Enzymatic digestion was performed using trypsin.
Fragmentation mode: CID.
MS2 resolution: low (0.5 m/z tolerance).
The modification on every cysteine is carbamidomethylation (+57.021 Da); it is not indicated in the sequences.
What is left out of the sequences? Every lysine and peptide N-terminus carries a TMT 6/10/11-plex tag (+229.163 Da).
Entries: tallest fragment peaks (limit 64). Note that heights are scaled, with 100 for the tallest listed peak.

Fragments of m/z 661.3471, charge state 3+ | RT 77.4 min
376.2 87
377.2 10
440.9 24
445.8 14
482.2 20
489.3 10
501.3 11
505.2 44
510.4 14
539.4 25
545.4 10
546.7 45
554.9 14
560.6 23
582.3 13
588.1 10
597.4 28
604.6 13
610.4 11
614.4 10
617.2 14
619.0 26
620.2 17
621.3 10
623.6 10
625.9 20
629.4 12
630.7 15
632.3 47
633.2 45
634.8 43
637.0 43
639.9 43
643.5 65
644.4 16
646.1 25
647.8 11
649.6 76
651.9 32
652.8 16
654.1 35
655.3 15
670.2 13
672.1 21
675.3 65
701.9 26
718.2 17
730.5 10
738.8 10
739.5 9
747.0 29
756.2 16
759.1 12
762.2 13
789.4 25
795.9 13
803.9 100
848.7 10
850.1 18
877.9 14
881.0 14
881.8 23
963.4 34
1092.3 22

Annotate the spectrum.
| m/z | ion |
|---|---|
| 376.2 | y1 |
| 377.2 | y1 13C |
| 445.8 | y5 2+ |
| 482.2 | b6 2+ |
| 505.2 | y2 |
| 510.4 | y6 2+ |
| 546.7 | b7 2+ |
| 675.3 | b9 2+ |
| 739.5 | b10 2+ |
| 762.2 | y4 |
| 803.9 | b11 2+ |
| 963.4 | b6 |

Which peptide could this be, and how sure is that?
AFESWLEQEQEK (0.99)